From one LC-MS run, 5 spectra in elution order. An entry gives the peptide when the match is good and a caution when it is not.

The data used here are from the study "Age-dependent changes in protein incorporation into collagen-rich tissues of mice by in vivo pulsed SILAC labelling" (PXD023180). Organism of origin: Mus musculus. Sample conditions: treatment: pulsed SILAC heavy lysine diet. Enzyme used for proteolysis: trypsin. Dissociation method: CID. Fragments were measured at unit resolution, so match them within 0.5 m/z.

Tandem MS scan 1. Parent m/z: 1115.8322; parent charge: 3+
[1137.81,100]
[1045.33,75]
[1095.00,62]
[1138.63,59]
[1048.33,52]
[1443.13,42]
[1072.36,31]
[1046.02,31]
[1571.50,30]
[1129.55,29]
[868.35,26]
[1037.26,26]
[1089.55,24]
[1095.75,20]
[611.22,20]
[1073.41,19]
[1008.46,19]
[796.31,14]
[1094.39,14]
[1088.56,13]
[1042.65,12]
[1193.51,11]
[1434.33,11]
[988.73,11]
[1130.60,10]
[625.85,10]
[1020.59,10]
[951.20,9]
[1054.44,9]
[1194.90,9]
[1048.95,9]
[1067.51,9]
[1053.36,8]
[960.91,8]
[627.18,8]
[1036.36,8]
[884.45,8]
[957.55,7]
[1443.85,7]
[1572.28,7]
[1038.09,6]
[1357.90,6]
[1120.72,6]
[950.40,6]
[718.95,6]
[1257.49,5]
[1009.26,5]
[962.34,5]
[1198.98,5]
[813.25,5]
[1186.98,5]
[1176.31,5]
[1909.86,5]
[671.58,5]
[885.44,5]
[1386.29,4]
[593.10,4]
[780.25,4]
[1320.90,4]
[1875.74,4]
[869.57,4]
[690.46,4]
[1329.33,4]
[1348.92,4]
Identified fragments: 796.31 = y8+, 950.40 = y10+ +PG, 625.85 = y13++ +SGR, 690.46 = y14++ +E, 718.95 = y15++ +G, 988.73 = y21++, 1045.33 = y22++ +P[Oxidation], 1137.81 = y24++ +GK, 1194.90 = y25++ +D, 1329.33 = y28++ +PGN, 1357.90 = y29++ +G, 1386.29 = y30++ +G, 1443.13 = y31++ +P[Oxidation], 962.34 = y31+++, 1571.50 = y34++ +P[Oxidation]GS, 957.55 = b11+, 1072.36 = b12+ +D, 1129.55 = b13+ +G, 1257.49 = b14+ +K, 1909.86 = b21+, 1048.33 = b23++ +GE, 1120.72 = b25++ +SG, 1088.56 = y11-H2O+, 1089.55 = y11-NH3+, 1054.44 = b12-H2O+, 1073.41 = b12+ isotope, 1130.60 = b13+ isotope
Peptide call: GM[Oxidation]P[Oxidation]GSP[Oxidation]GGPGNDGKP[Oxidation]GPP[Oxidation]GSQGESGRPGP[Oxidation]P[Oxidation]GPSGPR 25%; else GM[Oxidation]P[Oxidation]GSP[Oxidation]GGPGNDGKP[Oxidation]GP[Oxidation]PGSQGESGRP[Oxidation]GPP[Oxidation]GPSGPR 10%
The doubt is over which residue is modified.

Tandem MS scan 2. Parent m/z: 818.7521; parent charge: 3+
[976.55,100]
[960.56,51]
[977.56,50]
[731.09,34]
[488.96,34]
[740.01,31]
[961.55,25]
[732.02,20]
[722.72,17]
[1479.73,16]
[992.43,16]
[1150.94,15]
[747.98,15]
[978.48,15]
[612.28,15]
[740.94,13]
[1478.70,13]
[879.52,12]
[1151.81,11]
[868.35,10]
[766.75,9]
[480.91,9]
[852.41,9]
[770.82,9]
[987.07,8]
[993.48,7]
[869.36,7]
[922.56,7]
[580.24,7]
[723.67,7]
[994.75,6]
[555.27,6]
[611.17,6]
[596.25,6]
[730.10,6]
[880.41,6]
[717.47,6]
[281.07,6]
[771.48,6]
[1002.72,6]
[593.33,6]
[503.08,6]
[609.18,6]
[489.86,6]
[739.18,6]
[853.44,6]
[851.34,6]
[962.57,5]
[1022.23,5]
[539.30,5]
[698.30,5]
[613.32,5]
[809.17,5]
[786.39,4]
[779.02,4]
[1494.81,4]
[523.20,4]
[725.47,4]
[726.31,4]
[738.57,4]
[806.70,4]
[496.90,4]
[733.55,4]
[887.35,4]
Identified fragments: 555.27 = y5+, 612.28 = y6+ +G, 725.47 = y7+ +I, 879.52 = y9+ +GP, 976.55 = y10+ +P, 488.96 = y10++, 994.75 = y21++, 1150.94 = y25++, 611.17 = b8+, 1478.70 = b17+, 740.01 = b17++, 593.33 = b8-H2O+, 731.09 = b17-H2O++, 613.32 = y6+ isotope, 880.41 = y9+ isotope, 977.56 = y10+ isotope
Peptide call: GPPGSAGSP[Oxidation]GKDGLNGLPGPIGPP[Oxidation]GP[Oxidation]R 15%; else GPPGSAGSP[Oxidation]GKDGLNGLPGPIGP[Oxidation]P[Oxidation]GPR 15%
The doubt is over which residue is modified.

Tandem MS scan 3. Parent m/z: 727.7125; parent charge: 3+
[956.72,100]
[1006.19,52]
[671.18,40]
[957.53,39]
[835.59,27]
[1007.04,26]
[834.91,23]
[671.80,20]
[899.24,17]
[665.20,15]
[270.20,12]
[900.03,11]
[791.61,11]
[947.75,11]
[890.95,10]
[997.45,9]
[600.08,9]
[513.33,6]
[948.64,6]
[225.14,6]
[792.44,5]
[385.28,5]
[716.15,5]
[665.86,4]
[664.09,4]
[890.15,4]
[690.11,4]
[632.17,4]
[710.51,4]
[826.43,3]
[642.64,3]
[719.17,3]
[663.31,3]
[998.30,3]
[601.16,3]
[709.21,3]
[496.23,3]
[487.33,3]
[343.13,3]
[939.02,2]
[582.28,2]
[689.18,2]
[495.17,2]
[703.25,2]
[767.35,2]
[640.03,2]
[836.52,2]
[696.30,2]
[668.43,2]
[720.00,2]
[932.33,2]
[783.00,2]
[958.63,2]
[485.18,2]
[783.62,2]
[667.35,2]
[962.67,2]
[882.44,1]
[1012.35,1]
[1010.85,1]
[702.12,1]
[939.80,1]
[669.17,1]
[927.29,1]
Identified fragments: 487.33 = y4+, 791.61 = y13++, 834.91 = y14++ +S, 899.24 = y15++ +Q, 600.08 = y15+++, 956.72 = y16++ +D, 1006.19 = y17++ +V, 671.18 = y17+++, 270.20 = b3+ +GIV, 385.28 = b4+ +D, 513.33 = b5+ +Q, 890.15 = y15-H2O++, 496.23 = b5-NH3+, 582.28 = b6-H2O+, 939.02 = b17-H2O++, 665.20 = y17-H2O+++ or b12-H2O++, 947.75 = y16-H2O++ or b17++
Peptide call: GIVDQSQQAYQEAFEISK[Label:13C(6)]K[Label:13C(6)] 99%
Calculated monoisotopic mass: 2180.1152 Da
Share of listed intensity explained: 56%

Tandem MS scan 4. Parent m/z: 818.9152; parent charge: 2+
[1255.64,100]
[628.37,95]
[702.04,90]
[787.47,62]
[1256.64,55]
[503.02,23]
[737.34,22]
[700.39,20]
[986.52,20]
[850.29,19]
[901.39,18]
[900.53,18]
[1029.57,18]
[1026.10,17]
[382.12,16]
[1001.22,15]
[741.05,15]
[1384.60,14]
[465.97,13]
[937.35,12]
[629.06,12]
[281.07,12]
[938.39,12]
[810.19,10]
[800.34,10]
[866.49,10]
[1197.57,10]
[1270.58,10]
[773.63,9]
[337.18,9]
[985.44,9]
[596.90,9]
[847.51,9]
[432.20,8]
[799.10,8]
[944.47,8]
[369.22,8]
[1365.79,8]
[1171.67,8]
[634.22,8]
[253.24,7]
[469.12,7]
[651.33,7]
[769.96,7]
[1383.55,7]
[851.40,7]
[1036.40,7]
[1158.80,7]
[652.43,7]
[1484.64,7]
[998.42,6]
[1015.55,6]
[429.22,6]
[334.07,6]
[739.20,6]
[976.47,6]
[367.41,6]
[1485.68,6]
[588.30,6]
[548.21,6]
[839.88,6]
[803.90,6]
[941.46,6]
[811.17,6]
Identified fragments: 367.41 = y3+ +LTK[Label:13C(6)], 700.39 = y6+ +SM[Oxidation]V, 787.47 = y7+ +S, 900.53 = y8+ +I, 1029.57 = y9+ +E, 1255.64 = y11+ +PE, 628.37 = y11++, 702.04 = y12++ +F, 382.12 = b3+ +SFF, 737.34 = b6+ +PEE, 850.29 = b7+ +I, 937.35 = b8+ +S, 1171.67 = b10+ +SM[Oxidation], 1270.58 = b11+ +V, 1383.55 = b12+ +L, 1484.64 = b13+ +T, 810.19 = prec-H2O++, 851.40 = b7+ isotope, 1256.64 = y11+ isotope, 1485.68 = b13+ isotope
Peptide call: SFFPEEISSM[Oxidation]VLTK[Label:13C(6)] 99%
Calculated monoisotopic mass: 1635.8161 Da
Share of listed intensity explained: 59%

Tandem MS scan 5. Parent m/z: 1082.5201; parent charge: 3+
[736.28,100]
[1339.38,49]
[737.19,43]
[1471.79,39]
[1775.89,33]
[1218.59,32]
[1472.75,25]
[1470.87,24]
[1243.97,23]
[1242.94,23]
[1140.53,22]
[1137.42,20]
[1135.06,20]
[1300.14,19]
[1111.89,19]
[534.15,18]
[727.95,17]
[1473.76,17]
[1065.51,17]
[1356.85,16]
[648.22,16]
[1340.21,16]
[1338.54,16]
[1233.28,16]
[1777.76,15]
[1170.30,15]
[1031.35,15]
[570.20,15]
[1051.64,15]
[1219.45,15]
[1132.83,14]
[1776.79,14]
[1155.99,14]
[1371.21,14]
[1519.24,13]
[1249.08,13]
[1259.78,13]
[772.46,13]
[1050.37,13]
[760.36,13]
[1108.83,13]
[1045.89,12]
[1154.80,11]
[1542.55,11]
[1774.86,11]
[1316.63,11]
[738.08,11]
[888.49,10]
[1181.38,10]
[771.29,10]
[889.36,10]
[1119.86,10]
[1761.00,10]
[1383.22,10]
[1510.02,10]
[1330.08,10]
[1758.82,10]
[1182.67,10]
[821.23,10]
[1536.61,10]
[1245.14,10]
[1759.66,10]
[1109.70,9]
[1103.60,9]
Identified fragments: 534.15 = y4+, 760.36 = y6+ +LL, 1103.60 = y9+ +LTQ[Deamidated], 1218.59 = y10+ +D, 1471.79 = y13+ +PGV, 736.28 = y13++, 1542.55 = y14+ +A, 1338.54 = y25++, 570.20 = b5+, 1774.86 = b17+, 1300.14 = b25++, 1356.85 = b26++ +L, 1470.87 = b28++ +NN, 1536.61 = b29++ +M, 1219.45 = y10+ isotope, 1472.75 = y13+ isotope
Peptide call: DLQNVSTGDVNVEM[Oxidation]NAAPGVDLTQ[Deamidated]LLNNMR 80%